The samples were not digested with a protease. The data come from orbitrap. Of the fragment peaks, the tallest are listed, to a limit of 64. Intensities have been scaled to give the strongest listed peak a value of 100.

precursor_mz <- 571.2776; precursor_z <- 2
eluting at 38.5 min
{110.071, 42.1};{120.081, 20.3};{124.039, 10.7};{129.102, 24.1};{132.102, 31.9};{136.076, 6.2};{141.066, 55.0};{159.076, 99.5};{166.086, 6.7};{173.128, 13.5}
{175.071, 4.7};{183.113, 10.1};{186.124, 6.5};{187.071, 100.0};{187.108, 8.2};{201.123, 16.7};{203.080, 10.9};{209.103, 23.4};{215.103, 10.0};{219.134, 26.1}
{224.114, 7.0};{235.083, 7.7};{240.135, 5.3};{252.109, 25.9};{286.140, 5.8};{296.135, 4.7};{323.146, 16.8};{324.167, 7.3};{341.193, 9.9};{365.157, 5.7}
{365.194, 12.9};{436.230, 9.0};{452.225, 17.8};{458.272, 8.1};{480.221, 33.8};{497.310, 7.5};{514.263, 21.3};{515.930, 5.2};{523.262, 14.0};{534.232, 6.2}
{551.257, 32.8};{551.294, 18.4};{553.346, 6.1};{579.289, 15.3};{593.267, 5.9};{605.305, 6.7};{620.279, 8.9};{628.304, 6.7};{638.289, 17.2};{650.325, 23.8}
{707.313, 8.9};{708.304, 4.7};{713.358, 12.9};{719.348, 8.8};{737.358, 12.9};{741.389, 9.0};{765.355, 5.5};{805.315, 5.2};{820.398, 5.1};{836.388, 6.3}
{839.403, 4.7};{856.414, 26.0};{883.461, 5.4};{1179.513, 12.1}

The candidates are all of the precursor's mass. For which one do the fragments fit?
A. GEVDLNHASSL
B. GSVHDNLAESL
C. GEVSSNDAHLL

Choose A, GEVDLNHASSL.

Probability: 99%
Annotated peaks: 132.102 (y1); 219.134 (y2); 514.263 (y5); 741.389 (y7); 856.414 (y8); 187.071 (b2); 286.140 (b3); 765.355 (b7); 836.388 (b8); 201.123 (y2-H2O); 159.076 (a2); 737.358 (a7); 296.135 (int(HAS)); 323.146 (int(NHA)); 365.194 (int(LNH)); 436.230 (int(LNHA)); 480.221 (int(DLNH)); 110.071 (immonium H)